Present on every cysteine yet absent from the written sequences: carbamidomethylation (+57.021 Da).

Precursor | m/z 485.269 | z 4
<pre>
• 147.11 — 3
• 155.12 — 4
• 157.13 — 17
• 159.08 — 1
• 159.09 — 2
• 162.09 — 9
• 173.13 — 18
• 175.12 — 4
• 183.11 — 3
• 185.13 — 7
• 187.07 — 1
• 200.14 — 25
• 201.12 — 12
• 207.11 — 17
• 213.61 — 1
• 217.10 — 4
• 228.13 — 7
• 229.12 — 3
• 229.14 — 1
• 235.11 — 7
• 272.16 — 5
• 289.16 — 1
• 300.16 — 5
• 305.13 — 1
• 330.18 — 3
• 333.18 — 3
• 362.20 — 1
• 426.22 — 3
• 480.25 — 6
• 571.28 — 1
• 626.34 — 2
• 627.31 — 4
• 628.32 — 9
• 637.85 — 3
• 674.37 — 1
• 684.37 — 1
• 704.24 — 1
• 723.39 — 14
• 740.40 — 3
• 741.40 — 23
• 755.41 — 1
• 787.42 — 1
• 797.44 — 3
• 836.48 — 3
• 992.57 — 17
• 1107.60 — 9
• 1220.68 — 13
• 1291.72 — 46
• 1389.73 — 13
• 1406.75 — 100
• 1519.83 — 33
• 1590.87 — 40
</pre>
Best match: FSLAIDAIDRIPSLHNR (secure, 99%)
Calculated mass: 1937.0483 Da
Share of listed intensity explained: 78%
Source protein: Phosphoketolase (BJF96_g5862, A0A2J8DGH6)
Organism: Verticillium dahliae
Measured neutral mass: 1937.047 Da
Residues whose order the peaks leave open: F1-S2, R10-I11, S13-L14
Interpreted peaks:
<pre>
• 147.11 — 3 (n/a)
• 155.12 — 4 (n/a)
• 157.13 — 17 (internal LA-CO)
• 159.08 — 1 (internal DA-CO)
• 159.09 — 2 (n/a)
• 162.09 — 9 (n/a)
• 173.13 — 18 (internal SL-CO)
• 175.12 — 4 (y(1)+)
• 183.11 — 3 (internal SL-H2O)
• 185.13 — 7 (internal LA)
• 187.07 — 1 (internal DA)
• 200.14 — 25 (n/a)
• 201.12 — 12 (internal SL)
• 207.11 — 17 (a(2)+)
• 213.61 — 1 (y(3)++)
• 217.10 — 4 (b(2)-H2O+)
• 228.13 — 7 (n/a)
• 229.12 — 3 (internal ID)
• 229.14 — 1 (n/a)
• 235.11 — 7 (b(2)+)
• 272.16 — 5 (internal SLA)
• 289.16 — 1 (y(2)+)
• 300.16 — 5 (internal AID)
• 305.13 — 1 (n/a)
• 330.18 — 3 (b(3)-H2O+)
• 333.18 — 3 (n/a)
• 362.20 — 1 (y(6)++)
• 426.22 — 3 (y(3)+)
• 480.25 — 6 (n/a)
• 571.28 — 1 (n/a)
• 626.34 — 2 (y(5)+)
• 627.31 — 4 (n/a)
• 628.32 — 9 (n/a)
• 637.85 — 3 (y(11)-NH3++)
• 674.37 — 1 (n/a)
• 684.37 — 1 (n/a)
• 704.24 — 1 (n/a)
• 723.39 — 14 (y(6)+)
• 740.40 — 3 (n/a)
• 741.40 — 23 (n/a)
• 755.41 — 1 (n/a)
• 787.42 — 1 (y(14)-NH3++)
• 797.44 — 3 (n/a)
• 836.48 — 3 (n/a)
• 992.57 — 17 (y(8)+)
• 1107.60 — 9 (y(9)+)
• 1220.68 — 13 (y(10)+)
• 1291.72 — 46 (y(11)+)
• 1389.73 — 13 (y(12)-NH3+)
• 1406.75 — 100 (y(12)+)
• 1519.83 — 33 (y(13)+)
• 1590.87 — 40 (y(14)+)
</pre>

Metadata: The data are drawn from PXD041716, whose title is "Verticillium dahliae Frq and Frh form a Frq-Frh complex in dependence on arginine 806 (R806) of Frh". Sample species: Verticillium dahliae JR2. Conditions of this sample: strain: JR2; material: mycelium; medium: simulated xylem medium; time: 2 days; extract: GFP pull-down eluate. Enzymatic digestion was performed using trypsin. The peptides were measured on Q Exactive HF. Fragments with a clear isotope pattern were recalculated as singly charged ions.